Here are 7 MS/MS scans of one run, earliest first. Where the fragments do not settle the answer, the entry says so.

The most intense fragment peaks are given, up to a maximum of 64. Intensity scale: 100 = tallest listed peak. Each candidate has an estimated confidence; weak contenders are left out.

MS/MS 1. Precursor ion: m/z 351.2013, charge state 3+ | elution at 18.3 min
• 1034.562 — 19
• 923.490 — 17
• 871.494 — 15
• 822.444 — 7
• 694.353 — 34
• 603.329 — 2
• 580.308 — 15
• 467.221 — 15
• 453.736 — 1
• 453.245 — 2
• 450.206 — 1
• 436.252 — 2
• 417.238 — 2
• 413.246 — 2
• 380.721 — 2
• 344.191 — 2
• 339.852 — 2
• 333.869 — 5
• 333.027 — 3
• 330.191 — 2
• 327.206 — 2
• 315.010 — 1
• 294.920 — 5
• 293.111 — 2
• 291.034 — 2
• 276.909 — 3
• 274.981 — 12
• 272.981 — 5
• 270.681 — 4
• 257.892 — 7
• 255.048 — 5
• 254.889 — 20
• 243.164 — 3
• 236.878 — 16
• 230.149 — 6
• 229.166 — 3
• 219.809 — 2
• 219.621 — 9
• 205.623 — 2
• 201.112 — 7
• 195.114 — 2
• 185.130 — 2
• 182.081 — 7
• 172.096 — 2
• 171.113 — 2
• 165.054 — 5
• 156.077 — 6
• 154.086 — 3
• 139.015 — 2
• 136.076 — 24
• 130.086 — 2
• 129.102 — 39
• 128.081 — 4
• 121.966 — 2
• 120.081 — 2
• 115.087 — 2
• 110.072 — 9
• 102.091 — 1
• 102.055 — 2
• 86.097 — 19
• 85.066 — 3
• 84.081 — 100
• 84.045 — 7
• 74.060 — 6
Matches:
1. KTKNIREY	99%
Molecular formula: C46H78N14O14
Explained intensity: 52%
Measured neutral mass: 1050.582 Da
Fragment annotation: 182.08 y1, 467.22 y3, 580.31 y4, 694.35 y5, 822.44 y6, 923.49 y7, 230.15 b2, 293.11 y2-H2O, 453.25 y7-H2O²⁺, 453.74 y7-NH3²⁺, 171.11 b3-NH3²⁺, 344.19 internal TKN, 74.06 Imm-T, 84.05 Imm-E-H2O, 84.08 Imm-K-NH3, 86.10 Imm-L/I, 102.06 Imm-E, 136.08 Imm-Y

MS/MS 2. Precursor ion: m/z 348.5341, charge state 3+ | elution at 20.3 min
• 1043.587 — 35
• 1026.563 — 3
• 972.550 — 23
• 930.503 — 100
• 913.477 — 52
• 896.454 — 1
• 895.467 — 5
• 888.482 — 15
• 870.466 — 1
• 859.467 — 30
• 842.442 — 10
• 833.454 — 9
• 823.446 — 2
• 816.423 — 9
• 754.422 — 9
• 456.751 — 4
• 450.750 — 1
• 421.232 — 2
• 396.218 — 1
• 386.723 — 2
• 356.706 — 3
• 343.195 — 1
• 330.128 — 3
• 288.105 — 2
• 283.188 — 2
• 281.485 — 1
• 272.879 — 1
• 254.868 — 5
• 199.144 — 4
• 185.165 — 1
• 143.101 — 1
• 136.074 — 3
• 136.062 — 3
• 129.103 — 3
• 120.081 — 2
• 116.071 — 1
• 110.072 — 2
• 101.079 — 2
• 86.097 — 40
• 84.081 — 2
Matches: no confident match
Measured neutral mass: 1042.580 Da

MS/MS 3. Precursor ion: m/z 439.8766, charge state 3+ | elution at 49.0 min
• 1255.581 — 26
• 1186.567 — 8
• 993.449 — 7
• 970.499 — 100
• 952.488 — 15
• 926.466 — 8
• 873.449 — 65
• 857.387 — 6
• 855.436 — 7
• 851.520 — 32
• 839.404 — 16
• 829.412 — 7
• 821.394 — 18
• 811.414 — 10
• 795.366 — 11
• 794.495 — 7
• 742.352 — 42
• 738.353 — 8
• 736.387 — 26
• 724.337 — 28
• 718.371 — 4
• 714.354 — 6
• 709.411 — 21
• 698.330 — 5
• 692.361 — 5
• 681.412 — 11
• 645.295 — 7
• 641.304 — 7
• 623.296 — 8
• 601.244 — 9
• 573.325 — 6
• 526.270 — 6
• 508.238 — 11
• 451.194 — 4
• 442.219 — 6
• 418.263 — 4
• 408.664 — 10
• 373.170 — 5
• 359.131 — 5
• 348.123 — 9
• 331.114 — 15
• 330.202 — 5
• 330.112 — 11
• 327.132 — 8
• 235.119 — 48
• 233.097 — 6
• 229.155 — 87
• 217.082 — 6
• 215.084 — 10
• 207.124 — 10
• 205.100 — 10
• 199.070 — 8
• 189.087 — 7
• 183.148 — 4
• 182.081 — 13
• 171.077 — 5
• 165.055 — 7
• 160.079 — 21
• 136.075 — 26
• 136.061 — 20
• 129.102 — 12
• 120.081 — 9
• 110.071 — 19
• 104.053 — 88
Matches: no reliable match
Measured neutral mass: 1316.608 Da

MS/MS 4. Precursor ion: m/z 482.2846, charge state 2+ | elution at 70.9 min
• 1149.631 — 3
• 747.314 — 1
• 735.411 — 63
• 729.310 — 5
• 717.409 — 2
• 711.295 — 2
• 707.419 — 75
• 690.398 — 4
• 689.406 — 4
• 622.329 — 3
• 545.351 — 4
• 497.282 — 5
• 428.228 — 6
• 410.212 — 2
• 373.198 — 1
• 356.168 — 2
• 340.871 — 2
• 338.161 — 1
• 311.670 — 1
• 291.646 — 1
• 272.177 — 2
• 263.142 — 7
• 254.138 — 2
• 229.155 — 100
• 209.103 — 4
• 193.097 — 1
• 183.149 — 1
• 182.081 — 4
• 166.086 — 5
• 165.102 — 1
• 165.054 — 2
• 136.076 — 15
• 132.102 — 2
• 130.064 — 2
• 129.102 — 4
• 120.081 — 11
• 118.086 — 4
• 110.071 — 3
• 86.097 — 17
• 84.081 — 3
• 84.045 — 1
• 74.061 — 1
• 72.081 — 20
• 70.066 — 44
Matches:
1. RSPSPPLPL	90%
Molecular formula: C44H74N12O12
Explained intensity: 73%
Measured neutral mass: 962.555 Da
Fragment annotation: 132.10 y1, 229.16 y2, 428.23 b4, 263.14 b5²⁺, 622.33 b6, 311.67 b6²⁺, 735.41 b7, 410.21 b4-H2O, 254.14 b5-H2O²⁺, 717.41 b7-H2O, 707.42 a7, 70.07 Imm-P, 86.10 Imm-L/I

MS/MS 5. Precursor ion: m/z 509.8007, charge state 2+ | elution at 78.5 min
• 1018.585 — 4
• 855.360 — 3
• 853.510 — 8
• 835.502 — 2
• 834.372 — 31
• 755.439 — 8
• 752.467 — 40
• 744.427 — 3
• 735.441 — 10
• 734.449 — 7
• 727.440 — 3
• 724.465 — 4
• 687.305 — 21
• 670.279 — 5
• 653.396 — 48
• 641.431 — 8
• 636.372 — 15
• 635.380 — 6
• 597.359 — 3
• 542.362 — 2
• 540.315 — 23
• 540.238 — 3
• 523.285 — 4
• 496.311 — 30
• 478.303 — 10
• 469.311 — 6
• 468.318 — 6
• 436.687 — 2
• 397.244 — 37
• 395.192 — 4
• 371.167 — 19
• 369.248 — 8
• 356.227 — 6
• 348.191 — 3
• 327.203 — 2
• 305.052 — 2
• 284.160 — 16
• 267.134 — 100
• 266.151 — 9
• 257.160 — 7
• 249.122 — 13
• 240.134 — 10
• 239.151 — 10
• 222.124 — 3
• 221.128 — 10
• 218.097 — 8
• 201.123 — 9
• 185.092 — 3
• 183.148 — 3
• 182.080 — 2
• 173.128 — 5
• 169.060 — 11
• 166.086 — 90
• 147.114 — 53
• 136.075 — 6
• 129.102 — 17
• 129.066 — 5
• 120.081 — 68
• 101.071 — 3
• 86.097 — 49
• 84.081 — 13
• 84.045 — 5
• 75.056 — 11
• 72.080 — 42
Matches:
1. KQPSVLVTF	95%
Molecular formula: C48H79N11O13
Explained intensity: 71%
Measured neutral mass: 1017.587 Da
Fragment annotation: 166.09 y1, 267.13 y2, 257.16 b2, 221.13 b4²⁺, 540.32 b5, 653.40 b6, 327.20 b6²⁺, 752.47 b7, 853.51 b8, 249.12 y2-H2O, 348.19 y3-H2O, 744.43 y7-H2O, 239.15 b2-H2O, 240.13 b2-NH3, 523.29 b5-NH3, 636.37 b6-NH3, 734.45 b7-H2O, 735.44 b7-NH3, 835.50 b8-H2O, 173.13 internal VT-CO, 185.09 internal PS, 201.12 internal VT, 266.15 internal PSV-H2O, 284.16 internal PSV, 397.24 internal PSVL, 496.31 internal PSVLV, 597.36 internal PSVLVT, 72.08 Imm-V, 84.05 Imm-Q-NH3, 84.08 Imm-K-NH3, 86.10 Imm-L/I, 101.07 Imm-Q, 120.08 Imm-F

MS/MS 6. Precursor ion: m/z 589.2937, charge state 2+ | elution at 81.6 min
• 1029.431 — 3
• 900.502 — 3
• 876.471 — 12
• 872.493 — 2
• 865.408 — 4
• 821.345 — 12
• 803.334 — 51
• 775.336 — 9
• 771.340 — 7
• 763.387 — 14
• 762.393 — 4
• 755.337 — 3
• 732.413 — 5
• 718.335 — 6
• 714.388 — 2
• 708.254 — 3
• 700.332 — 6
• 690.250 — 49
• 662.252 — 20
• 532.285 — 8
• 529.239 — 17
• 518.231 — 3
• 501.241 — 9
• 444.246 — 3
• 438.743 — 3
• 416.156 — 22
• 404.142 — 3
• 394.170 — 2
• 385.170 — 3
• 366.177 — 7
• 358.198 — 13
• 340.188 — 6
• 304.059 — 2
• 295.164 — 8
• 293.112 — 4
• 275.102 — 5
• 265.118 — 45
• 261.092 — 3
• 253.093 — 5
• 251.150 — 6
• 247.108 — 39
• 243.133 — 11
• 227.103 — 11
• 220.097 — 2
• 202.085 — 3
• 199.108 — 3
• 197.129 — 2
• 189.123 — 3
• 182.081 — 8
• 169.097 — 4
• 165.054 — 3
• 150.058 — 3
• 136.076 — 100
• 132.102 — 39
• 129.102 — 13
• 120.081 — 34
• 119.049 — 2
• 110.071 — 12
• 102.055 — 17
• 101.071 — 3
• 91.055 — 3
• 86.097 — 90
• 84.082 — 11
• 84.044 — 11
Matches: unknown
Measured neutral mass: 1176.573 Da

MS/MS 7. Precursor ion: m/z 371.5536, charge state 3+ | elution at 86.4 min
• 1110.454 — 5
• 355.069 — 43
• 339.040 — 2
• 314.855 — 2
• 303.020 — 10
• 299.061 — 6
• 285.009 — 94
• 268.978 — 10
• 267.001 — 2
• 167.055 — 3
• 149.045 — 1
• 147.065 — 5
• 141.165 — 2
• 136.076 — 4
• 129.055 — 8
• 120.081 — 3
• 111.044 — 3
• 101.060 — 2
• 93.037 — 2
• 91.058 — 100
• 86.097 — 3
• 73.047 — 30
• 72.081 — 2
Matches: unknown
Measured neutral mass: 1111.639 Da

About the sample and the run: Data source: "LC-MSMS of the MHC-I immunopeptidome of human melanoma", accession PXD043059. The analysed material came from Homo sapiens. There was no protease digestion in this experiment. Source instrument: orbitrap.